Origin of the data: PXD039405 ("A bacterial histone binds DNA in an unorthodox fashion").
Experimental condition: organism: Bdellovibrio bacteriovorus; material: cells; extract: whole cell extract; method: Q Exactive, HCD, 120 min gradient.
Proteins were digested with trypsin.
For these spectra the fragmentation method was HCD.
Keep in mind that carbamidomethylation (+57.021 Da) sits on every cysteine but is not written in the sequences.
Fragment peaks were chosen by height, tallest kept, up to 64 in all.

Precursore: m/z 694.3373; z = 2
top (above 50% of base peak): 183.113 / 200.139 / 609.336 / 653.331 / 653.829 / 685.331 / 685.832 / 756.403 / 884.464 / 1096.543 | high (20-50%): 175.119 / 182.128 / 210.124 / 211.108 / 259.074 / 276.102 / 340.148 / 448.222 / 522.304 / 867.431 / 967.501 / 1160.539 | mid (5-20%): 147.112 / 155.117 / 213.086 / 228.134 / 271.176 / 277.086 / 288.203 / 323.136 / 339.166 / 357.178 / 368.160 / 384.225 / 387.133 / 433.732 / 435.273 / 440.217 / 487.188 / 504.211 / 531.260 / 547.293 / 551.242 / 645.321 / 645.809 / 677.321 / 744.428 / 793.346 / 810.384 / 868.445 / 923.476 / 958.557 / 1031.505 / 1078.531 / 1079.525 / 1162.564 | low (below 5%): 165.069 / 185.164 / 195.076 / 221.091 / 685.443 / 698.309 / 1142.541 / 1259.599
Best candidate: QVEM(ox)QFSSFLR
Estimated confidence: confident, 99%
Lower-ranked matches: none found
Formula: C61H94N16O19S; Precursor mass error: -0.1 ppm; Matched intensity: 68%; Backbone bonds with an ion: 10 of 10; From protein: Purine nucleoside phosphorylase (B9G79_00440, A0A1Z3N3T5); Species: Bdellovibrio bacteriovorus
Fragment annotation:
175.119	y1+
200.139	a2+
210.124	b2-H2O+
211.108	b2-NH3+
228.134	b2+
259.074	EM(ox)-H2O internal
271.176	y2-NH3+
276.102	M(ox)Q internal
277.086	EM(ox) internal
288.203	y2+
339.166	b3-H2O+
340.148	b3-NH3+
357.178	b3+
433.732	y7-H2O++
435.273	y3+
440.217	b4-CH4SO+
487.188	b4-NH3+
504.211	b4+
522.304	y4+
609.336	y5+
685.331	precursor-H2O++
685.832	precursor-H2O++ isotope
756.403	y6+
867.431	y7-NH3+
884.464	y7+
967.501	y8-CH4SO+
1031.505	y8+
1096.543	y9-CH4SO+
1142.541	y9-H2O+
1160.539	y9+
1259.599	y10+